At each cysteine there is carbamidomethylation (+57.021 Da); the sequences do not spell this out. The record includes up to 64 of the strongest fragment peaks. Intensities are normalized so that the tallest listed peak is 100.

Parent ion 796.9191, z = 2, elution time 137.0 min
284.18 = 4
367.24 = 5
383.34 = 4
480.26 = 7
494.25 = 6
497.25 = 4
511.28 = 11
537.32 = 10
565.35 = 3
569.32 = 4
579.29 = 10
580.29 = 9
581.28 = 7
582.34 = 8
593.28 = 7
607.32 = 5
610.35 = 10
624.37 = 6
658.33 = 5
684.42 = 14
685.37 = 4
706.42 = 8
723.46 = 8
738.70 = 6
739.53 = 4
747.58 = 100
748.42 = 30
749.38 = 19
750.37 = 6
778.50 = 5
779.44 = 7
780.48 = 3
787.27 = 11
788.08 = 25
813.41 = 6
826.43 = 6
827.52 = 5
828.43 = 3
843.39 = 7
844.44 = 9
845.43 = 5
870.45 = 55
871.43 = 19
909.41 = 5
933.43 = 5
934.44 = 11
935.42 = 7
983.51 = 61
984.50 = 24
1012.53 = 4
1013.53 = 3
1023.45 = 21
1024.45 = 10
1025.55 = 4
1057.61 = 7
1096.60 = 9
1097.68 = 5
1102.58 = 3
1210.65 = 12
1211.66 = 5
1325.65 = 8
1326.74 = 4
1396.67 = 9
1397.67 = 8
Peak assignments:
367.24 y3 +GYK
537.32 y5 +GL
684.42 y6 +F
813.41 y7 +E
870.45 y8 +G
983.51 y9 +L
1096.60 y10 +I
1210.65 y11 +N
1325.65 y12 +D
1396.67 y13 +A
747.58 y14++ +P
383.34 b4
497.25 b5 +N
610.35 b6 +I
723.46 b7 +L
780.48 b8 +G
909.41 b9 +E
593.28 b6-NH3
706.42 b7-NH3
582.34 a6
788.08 parent-H2O++
685.37 y6 M+1
871.43 y8 M+1
984.50 y9 M+1
1097.68 y10 M+1
1211.66 y11 M+1
1326.74 y12 M+1
1397.67 y13 M+1
Interpretation: VPADNILGEFGLGYK
Probability: 99%
Calculated mass: 1591.8246 Da
Error: -0.6 ppm
Intensity explained: 61%
Bond coverage: 11 of 14
Protein: Short/branched chain specific acyl-CoA dehydrogenase, mitochondrial (A0A8W8ING9)
Observed mass: 1591.824 Da

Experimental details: Sample species: Magallana gigas. The proteins were cleaved with trypsin. Spectra were acquired by CID fragmentation. Fragments were measured at unit resolution, so match them within 0.5 m/z.